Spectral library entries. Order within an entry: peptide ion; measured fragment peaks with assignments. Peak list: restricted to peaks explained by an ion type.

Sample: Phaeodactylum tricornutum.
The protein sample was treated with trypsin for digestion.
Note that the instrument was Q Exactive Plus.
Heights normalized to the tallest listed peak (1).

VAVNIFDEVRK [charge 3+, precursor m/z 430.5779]
102.055 (0.111)(imm E)  120.080 (0.863)(imm F)  129.102 (0.486)(y1-18)
130.086 (0.134)(y1-17)  143.117 (1.000)(a2)  147.112 (0.230)(y1)
171.112 (0.443)(b2)  285.155 (0.230)(internal AVN)  402.280 (0.140)(y3)
531.323 (0.176)(y4)  646.350 (0.327)(y5)  793.415 (0.563)(y6)
906.500 (0.168)(y7)  1020.547 (0.157)(y8)
P(correct): 99%